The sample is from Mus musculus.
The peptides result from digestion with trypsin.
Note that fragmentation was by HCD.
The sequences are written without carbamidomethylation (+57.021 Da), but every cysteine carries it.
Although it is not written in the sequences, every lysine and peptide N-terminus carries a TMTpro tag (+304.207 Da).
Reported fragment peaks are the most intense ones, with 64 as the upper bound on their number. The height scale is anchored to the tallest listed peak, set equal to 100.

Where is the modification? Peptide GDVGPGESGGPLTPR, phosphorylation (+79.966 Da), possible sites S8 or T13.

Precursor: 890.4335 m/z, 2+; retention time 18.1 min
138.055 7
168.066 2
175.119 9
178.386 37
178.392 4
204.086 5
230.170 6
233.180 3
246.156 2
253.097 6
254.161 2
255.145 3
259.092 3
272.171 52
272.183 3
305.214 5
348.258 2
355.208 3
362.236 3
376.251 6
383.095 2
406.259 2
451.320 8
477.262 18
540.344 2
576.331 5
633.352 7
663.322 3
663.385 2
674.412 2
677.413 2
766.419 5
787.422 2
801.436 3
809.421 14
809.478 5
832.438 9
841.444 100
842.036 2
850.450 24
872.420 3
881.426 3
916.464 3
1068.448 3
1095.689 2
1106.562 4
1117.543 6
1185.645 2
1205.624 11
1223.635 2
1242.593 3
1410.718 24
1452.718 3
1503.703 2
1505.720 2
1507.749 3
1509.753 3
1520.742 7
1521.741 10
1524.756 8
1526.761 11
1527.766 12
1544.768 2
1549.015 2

Position of the modification: T13. Written out: GDVGPGESGGPLT[Phospho]PR. A fit to y5 at 663.322 and b10 at 1117.543 is obtained with T13 and not with S8.

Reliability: 99%
Assignments: y1 175.119; y2-H2O 254.161; y2-NH3 255.145; y2 272.171; tag ion 305.214; y3-H3PO4 355.208; b1 362.236; b2 477.262; b3 576.331; b4 633.352; y5 663.322; y8-H3PO4 766.419; b6 787.422; precursor-H3PO4^2+ 841.444; precursor-H2O^2+ 881.426; b7 916.464; y12-H3PO4 1106.562; b10 1117.543; y13-H3PO4 1205.624; b13-H3PO4 1410.718